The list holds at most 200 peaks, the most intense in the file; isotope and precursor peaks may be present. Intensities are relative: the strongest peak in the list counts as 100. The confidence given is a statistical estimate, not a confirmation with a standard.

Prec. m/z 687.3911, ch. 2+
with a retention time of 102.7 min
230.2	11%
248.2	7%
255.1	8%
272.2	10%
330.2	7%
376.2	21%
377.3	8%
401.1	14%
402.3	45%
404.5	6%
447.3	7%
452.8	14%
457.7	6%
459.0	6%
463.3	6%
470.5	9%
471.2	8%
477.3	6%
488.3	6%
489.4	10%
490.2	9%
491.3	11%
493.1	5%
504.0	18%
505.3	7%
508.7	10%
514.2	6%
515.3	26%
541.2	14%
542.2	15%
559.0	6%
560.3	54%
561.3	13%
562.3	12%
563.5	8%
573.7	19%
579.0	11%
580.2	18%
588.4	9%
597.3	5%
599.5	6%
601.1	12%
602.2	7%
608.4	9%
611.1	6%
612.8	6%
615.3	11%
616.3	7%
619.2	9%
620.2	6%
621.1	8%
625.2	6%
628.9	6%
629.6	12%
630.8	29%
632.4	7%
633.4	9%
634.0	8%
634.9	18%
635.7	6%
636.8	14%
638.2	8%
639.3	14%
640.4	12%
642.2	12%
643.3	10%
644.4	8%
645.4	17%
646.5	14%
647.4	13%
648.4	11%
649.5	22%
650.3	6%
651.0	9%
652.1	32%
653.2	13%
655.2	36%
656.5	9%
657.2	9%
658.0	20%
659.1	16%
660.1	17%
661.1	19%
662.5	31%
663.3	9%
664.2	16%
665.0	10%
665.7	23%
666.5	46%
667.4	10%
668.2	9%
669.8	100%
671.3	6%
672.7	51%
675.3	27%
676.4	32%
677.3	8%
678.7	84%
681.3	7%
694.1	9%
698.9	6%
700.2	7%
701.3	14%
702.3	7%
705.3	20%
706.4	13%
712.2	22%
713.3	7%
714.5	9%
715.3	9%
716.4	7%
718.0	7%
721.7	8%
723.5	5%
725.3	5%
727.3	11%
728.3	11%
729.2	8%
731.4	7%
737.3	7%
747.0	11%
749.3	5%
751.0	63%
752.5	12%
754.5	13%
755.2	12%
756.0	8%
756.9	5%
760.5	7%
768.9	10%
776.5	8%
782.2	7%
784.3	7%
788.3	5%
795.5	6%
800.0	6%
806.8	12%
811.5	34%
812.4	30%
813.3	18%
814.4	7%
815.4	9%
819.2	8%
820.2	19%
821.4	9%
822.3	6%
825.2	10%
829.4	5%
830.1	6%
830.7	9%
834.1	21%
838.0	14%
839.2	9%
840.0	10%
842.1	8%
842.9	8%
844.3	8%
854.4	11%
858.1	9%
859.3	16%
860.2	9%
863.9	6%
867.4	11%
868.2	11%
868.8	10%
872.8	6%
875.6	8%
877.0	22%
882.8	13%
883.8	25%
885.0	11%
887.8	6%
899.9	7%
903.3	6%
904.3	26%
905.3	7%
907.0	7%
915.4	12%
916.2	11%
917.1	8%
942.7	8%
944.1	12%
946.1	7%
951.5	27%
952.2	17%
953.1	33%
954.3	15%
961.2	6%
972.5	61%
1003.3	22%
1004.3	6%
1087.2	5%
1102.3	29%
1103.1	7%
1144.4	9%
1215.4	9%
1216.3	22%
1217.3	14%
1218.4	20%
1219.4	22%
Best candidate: [+229.1629]-GDIFNQVVPR
Match probability: 0.90
Competing matches: none
Formula: C59[13C]4H101N16[15N]O17; Calculated mass: 1372.7666 Da; Precursor mass error: +0.8 ppm; Matched intensity: 11%; Bonds covered: 5 of 9; Source protein: NAD-dependent protein deacetylase sirtuin-1 (SIRT1, Q96EB6); Protein's organism: Homo sapiens
Fragment annotation:
272.2: y2
402.3: b2
515.3: b3
662.5: b4
663.3: b4 M+1
678.7: precursor-H2O^2
712.2: y6
713.3: y6 M+1
776.5: b5
972.5: y8

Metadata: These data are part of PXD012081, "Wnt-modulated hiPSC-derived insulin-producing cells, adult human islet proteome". Source species: Homo sapiens. Conditions of this sample: run type: fraction series; material: hiPSC-derived pancreatic endocrine cells and adult pancreatic islets (mixed in TMT pool); extract: basic pH reversed-phase peptide fraction. Enzyme used for proteolysis: trypsin. The spectra come from Orbitrap Fusion, and fragmentation was by CID. Fragment masses are of low resolution, good to about 0.5 m/z.